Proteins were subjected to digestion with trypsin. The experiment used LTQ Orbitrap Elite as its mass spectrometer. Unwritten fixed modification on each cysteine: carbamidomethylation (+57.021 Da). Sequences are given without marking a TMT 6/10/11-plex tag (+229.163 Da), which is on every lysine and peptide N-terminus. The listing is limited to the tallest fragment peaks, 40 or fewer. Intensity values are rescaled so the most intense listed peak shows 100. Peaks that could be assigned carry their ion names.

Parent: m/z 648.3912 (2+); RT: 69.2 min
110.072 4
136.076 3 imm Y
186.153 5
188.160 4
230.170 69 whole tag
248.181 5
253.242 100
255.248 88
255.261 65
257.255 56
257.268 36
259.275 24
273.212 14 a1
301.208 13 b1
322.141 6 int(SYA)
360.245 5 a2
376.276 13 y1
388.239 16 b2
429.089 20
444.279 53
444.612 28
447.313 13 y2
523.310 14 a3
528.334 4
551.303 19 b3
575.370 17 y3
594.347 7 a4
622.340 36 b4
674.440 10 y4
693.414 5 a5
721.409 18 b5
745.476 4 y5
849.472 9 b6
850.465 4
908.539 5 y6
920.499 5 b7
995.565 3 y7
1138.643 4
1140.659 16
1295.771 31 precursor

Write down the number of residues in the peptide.
A total of 8 residues.

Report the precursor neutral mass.
1294.768 Da, i.e. (m/z − 1.00728) × 2.

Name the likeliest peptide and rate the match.
ASYAVQAK [99%]

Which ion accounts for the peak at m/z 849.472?
The ion observed at m/z 849.472 is b6. It represents the first 6 residues (ASYAVQ), charge 1+.

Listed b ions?
b1, b2, b3, b4, b5, b6 and b7.

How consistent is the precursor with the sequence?
A theoretical m/z of 648.3898 puts the error at +2.1 ppm.